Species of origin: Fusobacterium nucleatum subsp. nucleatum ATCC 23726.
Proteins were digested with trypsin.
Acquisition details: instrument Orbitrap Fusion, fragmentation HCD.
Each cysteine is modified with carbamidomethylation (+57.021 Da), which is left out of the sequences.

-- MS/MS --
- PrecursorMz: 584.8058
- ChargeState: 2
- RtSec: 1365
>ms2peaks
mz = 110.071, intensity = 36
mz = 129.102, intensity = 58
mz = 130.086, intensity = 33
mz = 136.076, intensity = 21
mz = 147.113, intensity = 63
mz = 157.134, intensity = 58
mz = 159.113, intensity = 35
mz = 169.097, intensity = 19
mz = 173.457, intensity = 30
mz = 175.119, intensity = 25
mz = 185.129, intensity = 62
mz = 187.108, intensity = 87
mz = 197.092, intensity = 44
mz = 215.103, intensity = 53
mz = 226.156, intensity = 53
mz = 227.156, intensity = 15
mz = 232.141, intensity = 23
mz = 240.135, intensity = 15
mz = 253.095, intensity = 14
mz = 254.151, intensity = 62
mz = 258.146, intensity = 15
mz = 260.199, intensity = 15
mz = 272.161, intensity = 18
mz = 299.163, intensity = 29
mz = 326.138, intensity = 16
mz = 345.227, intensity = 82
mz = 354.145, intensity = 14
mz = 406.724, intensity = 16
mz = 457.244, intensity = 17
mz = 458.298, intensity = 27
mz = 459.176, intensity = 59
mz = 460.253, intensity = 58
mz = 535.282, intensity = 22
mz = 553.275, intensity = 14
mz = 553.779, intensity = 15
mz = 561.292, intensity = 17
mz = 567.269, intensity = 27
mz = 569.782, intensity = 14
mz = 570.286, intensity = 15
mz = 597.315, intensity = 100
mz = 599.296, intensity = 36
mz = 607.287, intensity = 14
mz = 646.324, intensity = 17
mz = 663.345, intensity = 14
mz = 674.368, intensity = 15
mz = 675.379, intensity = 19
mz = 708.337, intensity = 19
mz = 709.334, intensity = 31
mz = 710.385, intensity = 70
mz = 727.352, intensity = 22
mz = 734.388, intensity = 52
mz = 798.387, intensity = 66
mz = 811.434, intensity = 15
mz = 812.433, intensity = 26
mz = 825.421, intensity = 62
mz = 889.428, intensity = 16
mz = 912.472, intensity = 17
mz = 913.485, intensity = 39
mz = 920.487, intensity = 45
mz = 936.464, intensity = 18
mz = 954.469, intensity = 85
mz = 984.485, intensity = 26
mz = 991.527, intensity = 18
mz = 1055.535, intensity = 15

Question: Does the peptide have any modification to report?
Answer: Yes, record oxidation on M8.

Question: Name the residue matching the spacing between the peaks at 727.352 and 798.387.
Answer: Difference 71.035, in line with alanine (A) (residue mass 71.037).

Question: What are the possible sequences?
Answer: IASVAQGM(ox)FTK
Match confidence: confident

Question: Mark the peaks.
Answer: 147.113 [y(1)], 599.296 [y(5)], 727.352 [y(6)], 798.387 [y(7)], 984.485 [y(9)], 1055.535 [y(10)], 185.129 [b(2)], 272.161 [b(3)], 129.102 [y(1)-H2O], 130.086 [y(1)-NH3], 663.345 [y(6)-CH4SO], 709.334 [y(6)-H2O], 734.388 [y(7)-CH4SO], 920.487 [y(9)-CH4SO], 991.527 [y(10)-CH4SO], 254.151 [b(3)-H2O], 710.385 [b(8)-CH4SO], 157.134 [a(2)], 240.135 [internal-ASV-H2O], 258.146 [internal-ASV]

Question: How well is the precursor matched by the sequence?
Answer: Theoretical m/z 584.8052; mass error +1.1 ppm.

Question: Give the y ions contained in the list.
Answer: y1, y5, y6, y7, y9 and y10.

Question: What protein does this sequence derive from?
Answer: Putative iron-sulfur cluster-binding protein (HMPREF0397_1653, D5REL8), residues 420 to 430.